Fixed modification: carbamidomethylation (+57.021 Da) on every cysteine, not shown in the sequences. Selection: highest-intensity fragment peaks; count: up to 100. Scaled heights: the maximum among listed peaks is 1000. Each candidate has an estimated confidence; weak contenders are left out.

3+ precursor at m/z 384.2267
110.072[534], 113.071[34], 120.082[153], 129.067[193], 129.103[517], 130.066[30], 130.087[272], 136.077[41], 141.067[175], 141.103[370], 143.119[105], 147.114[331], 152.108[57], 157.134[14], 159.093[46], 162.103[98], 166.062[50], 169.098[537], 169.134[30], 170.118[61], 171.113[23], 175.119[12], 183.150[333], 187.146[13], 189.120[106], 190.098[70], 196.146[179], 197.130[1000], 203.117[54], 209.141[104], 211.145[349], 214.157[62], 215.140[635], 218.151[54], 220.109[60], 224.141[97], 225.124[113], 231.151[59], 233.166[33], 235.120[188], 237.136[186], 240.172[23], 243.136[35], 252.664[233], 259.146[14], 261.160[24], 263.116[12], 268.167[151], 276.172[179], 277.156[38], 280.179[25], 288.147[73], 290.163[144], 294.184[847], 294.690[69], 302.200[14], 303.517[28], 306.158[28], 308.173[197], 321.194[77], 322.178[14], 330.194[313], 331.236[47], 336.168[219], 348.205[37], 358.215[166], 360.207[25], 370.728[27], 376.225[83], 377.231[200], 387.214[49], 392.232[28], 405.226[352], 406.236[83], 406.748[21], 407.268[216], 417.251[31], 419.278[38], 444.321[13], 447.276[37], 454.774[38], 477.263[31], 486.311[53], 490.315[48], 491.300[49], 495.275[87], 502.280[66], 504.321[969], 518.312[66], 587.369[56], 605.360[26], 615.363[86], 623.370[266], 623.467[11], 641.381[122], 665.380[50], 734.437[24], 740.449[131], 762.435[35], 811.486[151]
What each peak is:
| m/z | ion |
|---|---|
| 147.114 | y1 |
| 294.184 | y2 |
| 407.268 | y3 |
| 504.321 | y4 |
| 252.664 | y4(2+) |
| 641.381 | y5 |
| 321.194 | y5(2+) |
| 740.449 | y6 |
| 370.728 | y6(2+) |
| 811.486 | y7 |
| 454.774 | y8(2+) |
| 303.517 | y8(3+) |
| 243.136 | b2 |
| 129.103 | y1-H2O |
| 130.087 | y1-NH3 |
| 276.172 | y2-H2O |
| 277.156 | y2-NH3 |
| 486.311 | y4-H2O |
| 225.124 | b2-H2O |
| 322.178 | b3-H2O |
| 215.140 | a2 |
| 268.167 | PAV internal |
| 308.173 | AVH internal |
| 348.205 | HPI internal |
| 358.215 | PIF internal |
| 405.226 | PAVH internal |
| 447.276 | VHPI internal |
| 495.275 | HPIF internal |
| 502.280 | PAVHP internal |
| 615.363 | PAVHPI internal |
| 110.072 | immonium H |
| 120.082 | immonium F |
Sequence: Q(+0.98)LPAVHPIFK
Est. probability: 0.85
Lower-ranked matches: QLPAVHPIFK via the M+1 peak, probability 0.15
Modified residues: deamidation on Q1
Molecular formula: C56H87N13O13
Monoisotopic mass: 1149.6546 Da
Mass error: +3.2 ppm
Intensity explained: 49%
Bonds covered: 8 of 9
Source protein: Polyunsaturated fatty acid 5-lipoxygenase (ALOX5, P09917)
Residues: 386-395
Species: Homo sapiens
Stretches of unproven order: Q1-L2

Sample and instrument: The sample comes from Homo sapiens. Digest: trypsin. The data were collected using HCD fragmentation.